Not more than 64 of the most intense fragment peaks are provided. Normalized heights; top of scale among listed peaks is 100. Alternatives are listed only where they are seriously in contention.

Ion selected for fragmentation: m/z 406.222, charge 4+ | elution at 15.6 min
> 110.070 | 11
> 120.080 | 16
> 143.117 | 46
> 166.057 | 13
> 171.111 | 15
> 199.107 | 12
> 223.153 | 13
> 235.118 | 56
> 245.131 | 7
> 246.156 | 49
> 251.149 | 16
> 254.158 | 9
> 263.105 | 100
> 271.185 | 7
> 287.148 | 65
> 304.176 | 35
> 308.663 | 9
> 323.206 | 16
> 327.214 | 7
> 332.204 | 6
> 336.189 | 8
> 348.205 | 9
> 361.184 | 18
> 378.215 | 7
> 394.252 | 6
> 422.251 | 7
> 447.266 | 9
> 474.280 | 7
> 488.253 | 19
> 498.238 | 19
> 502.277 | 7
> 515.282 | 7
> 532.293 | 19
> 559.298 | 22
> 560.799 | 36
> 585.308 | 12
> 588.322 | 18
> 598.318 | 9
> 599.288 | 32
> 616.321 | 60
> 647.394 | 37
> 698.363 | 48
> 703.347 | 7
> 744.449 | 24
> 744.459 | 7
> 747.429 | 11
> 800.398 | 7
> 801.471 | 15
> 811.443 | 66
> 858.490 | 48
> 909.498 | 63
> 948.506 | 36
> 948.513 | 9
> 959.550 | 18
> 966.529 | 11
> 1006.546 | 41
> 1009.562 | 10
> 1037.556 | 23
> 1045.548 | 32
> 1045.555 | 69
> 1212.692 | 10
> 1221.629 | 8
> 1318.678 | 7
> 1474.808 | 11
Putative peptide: FRPTGGPPRAPPKPM(+15.99), firm
PTMs: oxidation on M15
Molecular formula: C73H116N22O18S
Bonds covered: 11 of 14
Residues the ladder does not order: P8-R9, P12-K13, P14-M15
Assigned peaks:
mz,ion
263.105,y2
488.253,y4
585.308,y5
909.498,y8
1006.546,y9
336.189,y9^3
532.293,y10^2
560.799,y11^2
1221.629,y12
1318.678,y13
1474.808,y14
304.176,b2
502.277,b4
559.298,b5
616.321,b6
308.663,b6^2
966.529,b9
1037.556,b10
199.107,y2-64
287.148,b2-17
598.318,b6-18
599.288,b6-17
948.513,b9-18
474.280,a4
588.322,a6
1009.562,a10
323.206,PPK internal
422.251,PPRA internal
647.394,PRAPPK internal
120.080,F immonium

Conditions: Taxon: Cyprinus carpio. The protease here was trypsin. These spectra were measured on TripleTOF 5600.